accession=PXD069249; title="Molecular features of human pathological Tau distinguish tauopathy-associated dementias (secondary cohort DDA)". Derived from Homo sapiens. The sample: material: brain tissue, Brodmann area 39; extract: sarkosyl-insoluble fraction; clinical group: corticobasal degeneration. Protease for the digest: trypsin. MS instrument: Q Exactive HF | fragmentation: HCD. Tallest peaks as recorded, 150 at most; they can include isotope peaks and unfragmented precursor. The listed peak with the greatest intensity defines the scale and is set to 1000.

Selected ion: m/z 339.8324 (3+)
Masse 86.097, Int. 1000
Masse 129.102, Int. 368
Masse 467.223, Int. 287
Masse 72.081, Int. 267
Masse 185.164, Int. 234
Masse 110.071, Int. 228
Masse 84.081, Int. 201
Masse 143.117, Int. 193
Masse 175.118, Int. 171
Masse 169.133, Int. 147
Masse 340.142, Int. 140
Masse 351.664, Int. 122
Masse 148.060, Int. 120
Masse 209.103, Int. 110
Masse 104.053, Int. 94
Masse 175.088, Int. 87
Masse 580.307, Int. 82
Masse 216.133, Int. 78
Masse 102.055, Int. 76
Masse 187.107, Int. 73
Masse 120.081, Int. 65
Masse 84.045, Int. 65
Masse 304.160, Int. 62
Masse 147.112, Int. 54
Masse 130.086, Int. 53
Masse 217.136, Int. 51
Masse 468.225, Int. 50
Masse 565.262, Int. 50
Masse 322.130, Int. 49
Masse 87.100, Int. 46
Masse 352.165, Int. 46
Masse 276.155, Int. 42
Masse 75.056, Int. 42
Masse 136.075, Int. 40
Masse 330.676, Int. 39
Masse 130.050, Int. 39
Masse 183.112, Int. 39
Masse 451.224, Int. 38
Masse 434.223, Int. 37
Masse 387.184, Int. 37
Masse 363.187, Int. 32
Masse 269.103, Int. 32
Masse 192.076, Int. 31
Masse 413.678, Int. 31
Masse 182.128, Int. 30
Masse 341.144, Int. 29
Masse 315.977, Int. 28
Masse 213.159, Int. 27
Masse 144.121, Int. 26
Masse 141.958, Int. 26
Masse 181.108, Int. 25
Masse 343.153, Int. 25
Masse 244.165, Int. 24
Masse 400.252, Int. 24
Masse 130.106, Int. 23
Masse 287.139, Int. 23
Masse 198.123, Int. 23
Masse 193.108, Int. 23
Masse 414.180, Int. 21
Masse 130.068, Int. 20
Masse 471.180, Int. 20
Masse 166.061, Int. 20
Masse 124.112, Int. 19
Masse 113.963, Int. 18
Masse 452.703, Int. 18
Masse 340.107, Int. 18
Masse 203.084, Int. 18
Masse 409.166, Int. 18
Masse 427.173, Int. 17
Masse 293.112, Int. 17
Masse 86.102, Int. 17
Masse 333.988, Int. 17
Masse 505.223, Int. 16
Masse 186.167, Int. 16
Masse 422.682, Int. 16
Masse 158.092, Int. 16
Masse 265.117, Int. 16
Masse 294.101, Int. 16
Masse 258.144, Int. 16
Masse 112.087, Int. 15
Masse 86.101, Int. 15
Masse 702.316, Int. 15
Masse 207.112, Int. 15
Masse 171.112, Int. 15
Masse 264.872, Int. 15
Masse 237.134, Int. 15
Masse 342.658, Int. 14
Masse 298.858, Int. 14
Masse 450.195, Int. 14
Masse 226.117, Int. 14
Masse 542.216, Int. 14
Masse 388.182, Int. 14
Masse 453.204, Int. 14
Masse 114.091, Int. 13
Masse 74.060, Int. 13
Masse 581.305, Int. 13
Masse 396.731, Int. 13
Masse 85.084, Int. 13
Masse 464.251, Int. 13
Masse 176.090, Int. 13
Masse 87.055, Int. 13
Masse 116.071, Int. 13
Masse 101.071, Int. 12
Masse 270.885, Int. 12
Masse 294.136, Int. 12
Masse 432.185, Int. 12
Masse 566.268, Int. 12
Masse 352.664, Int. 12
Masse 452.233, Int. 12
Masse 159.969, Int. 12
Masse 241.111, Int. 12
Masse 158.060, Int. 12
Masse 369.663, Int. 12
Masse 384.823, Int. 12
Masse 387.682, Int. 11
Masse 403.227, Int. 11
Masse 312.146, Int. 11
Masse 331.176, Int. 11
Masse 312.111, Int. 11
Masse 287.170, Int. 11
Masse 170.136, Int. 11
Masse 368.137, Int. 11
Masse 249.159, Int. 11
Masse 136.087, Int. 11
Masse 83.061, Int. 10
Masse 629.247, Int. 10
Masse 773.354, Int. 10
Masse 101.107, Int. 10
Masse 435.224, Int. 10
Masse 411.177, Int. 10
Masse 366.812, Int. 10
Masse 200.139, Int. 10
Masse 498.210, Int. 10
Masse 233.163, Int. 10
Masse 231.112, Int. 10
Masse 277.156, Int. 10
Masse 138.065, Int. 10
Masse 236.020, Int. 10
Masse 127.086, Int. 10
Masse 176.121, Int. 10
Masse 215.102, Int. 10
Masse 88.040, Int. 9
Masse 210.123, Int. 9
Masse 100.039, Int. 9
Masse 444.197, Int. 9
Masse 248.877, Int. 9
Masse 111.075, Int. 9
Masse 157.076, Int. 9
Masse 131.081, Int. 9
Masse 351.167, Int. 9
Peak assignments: 148.060 [y1 +E] | 276.155 [y2 +K] | 363.187 [y3 +S] | 434.223 [y4 +A] | 565.262 [y5 +M] | 702.316 [y6 +H] | 351.664 [y6(2+)] | 773.354 [y7 +A] | 387.184 [y7(2+)] | 452.703 [y8(2+) +M] | 130.050 [y1-H2O] | 258.144 [y2-H2O] | 130.068 [y2-NH3(2+)] | 209.103 [y4-NH3(2+)] | 342.658 [y6-H2O(2+)] | 343.153 [y6-NH3(2+)] | 287.170 [ASK internal] | 340.142 [MAH internal] | 411.177 [AHMA internal] | 427.173 [HMAS internal] | 471.180 [MAHM internal] | 84.045 [imm. E-H2O] | 84.081 [imm. K-NH3] | 86.097 [imm. L/I] | 101.107 [imm. K] | 102.055 [imm. E] | 104.053 [imm. M] | 110.071 [imm. H] | 85.084 [imm. K-NH3 M+1] | 111.075 [imm. H M+1] | 277.156 [y2 M+1] | 341.144 [MAH internal M+1] | 352.165 [y6(2+) M+1] | 352.664 [y6(2+) M+2] | 387.682 [y7(2+) M+1] | 435.224 [y4 M+1] | 453.204 [y8(2+) M+1] | 566.268 [y5 M+1]
ID: LMAHMASKE (near certain, 99%)
Chemical formula: C42H72N12O13S2
Error: -2.9 ppm
Matched intensity: 41%
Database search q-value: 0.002
Protein: Glyceraldehyde-3-phosphate dehydrogenase (GAPDH, P04406)
Taxon: Homo sapiens
Observed mass: 1016.475 Da
Specificity: one end was not made by the enzyme
Order taken from the database: none